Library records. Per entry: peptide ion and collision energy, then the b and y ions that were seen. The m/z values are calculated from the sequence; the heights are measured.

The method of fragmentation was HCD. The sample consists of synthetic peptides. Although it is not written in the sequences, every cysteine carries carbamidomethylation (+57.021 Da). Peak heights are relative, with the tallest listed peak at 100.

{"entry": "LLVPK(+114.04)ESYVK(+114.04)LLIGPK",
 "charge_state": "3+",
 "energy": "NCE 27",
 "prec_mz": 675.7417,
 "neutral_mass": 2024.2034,
 "mz": [227.175, 244.166, 301.187, 326.244, 414.271, 441.792, 491.326, 527.355, 640.439, 801.964, 850.491, 882.577, 900.025, 956.567, 981.646, 1360.783],
 "rel_int": [43, 1, 5, 6, 2, 2, 2, 2, 4, 3, 100, 3, 28, 1, 1, 2],
 "annotation": ["b2", "y2", "y3", "b3", "y4", "y7^2+", "y8^2+", "y5", "y6", "y12^2+", "y13^2+", "y7", "y14^2+", "y15^2+", "y8", "y11"]}

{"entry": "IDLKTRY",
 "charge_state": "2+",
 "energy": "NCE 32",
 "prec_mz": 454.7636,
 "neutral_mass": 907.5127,
 "mz": [182.081, 229.118, 284.166, 338.182, 340.708, 342.202, 364.227, 398.222, 439.230, 567.325, 680.409, 795.436],
 "rel_int": [11, 41, 11, 5, 57, 17, 3, 68, 70, 87, 76, 100],
 "annotation": ["y1", "b2", "y4^2+", "y2", "y5^2+", "b3", "b6^2+", "y6^2+", "y3", "y4", "y5", "y6"]}

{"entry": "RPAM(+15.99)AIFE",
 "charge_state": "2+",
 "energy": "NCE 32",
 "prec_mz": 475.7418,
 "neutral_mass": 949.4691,
 "mz": [148.060, 236.620, 254.161, 272.139, 295.129, 325.198, 328.681, 402.215, 472.234, 543.271, 656.355, 803.423],
 "rel_int": [55, 25, 3, 15, 71, 6, 2, 3, 23, 94, 100, 22],
 "annotation": ["y1", "b4^2+", "b2", "b5^2+", "y2", "b3", "b6^2+", "b7^2+", "b4", "b5", "b6", "b7"]}

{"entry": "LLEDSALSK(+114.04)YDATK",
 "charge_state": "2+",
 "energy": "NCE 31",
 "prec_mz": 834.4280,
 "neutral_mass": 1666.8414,
 "mz": [147.113, 227.175, 248.160, 319.198, 356.218, 434.225, 471.245, 520.275, 555.793, 558.277, 597.288, 599.309, 629.314, 656.823, 721.344, 742.398, 777.886, 839.426, 926.458, 1039.542, 1071.568, 1110.579, 1197.611, 1312.638, 1441.681],
 "rel_int": [11, 69, 15, 20, 11, 21, 11, 4, 3, 6, 39, 5, 15, 5, 19, 5, 14, 28, 100, 61, 2, 33, 31, 36, 34],
 "annotation": ["y1", "b2", "y2", "y3", "b3", "y4", "b4", "y8^2+", "y9^2+", "b5", "y5", "y10^2+", "b6", "y11^2+", "y12^2+", "b7", "y13^2+", "y6", "y7", "y8", "b9", "y9", "y10", "y11", "y12"]}

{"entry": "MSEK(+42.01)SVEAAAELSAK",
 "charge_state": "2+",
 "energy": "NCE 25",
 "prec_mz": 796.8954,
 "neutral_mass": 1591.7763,
 "mz": [147.113, 218.150, 219.080, 305.182, 348.122, 418.266, 518.228, 547.309, 605.260, 618.346, 623.338, 687.859, 689.383, 704.328, 731.375, 760.420, 833.371, 889.463, 904.408, 975.445, 988.531, 1046.482, 1075.563, 1175.525, 1245.668, 1374.711, 1461.743],
 "rel_int": [4, 6, 6, 17, 6, 12, 29, 10, 10, 22, 18, 19, 32, 8, 10, 39, 6, 80, 6, 4, 47, 2, 100, 4, 23, 6, 4],
 "annotation": ["y1", "y2", "b2", "y3", "b3", "y4", "b4", "y5", "b5", "y6", "y12^2+", "y13^2+", "y7", "b6", "y14^2+", "y8", "b7", "y9", "b8", "b9", "y10", "b10", "y11", "b11", "y12", "y13", "y14"]}

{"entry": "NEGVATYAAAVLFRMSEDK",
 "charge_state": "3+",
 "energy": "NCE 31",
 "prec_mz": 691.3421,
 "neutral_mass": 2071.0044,
 "mz": [147.113, 244.093, 262.140, 301.114, 391.182, 400.183, 478.214, 598.311, 609.255, 633.829, 669.348, 750.879, 765.356, 801.403, 836.922, 886.456, 912.424, 914.967, 979.488, 1025.508, 1124.577, 1195.614, 1266.651, 1337.688, 1500.752],
 "rel_int": [20, 100, 21, 70, 2, 14, 11, 6, 3, 15, 30, 37, 9, 47, 80, 11, 21, 66, 3, 31, 27, 20, 21, 15, 3],
 "annotation": ["y1", "b2", "y2", "b3", "y3", "b4", "y4", "y10^2+", "y5", "y11^2+", "y12^2+", "y13^2+", "y6", "y14^2+", "y15^2+", "y16^2+", "y7", "y17^2+", "y18^2+", "y8", "y9", "y10", "y11", "y12", "y13"]}

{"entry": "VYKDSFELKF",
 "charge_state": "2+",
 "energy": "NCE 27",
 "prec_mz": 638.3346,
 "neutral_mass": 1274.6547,
 "mz": [166.086, 263.139, 294.181, 391.234, 407.265, 435.206, 506.261, 507.269, 536.308, 555.795, 588.800, 593.293, 683.376, 740.361, 770.408, 869.404, 885.435, 982.488, 1013.530, 1110.583, 1176.594],
 "rel_int": [11, 26, 43, 4, 21, 2, 19, 84, 5, 13, 70, 6, 5, 7, 17, 33, 67, 73, 100, 7, 18],
 "annotation": ["y1", "b2", "y2", "b3", "y3", "b7^2+", "b4", "y8^2+", "y4", "b9^2+", "y9^2+", "b5", "y5", "b6", "y6", "b7", "y7", "b8", "y8", "b9", "y9"]}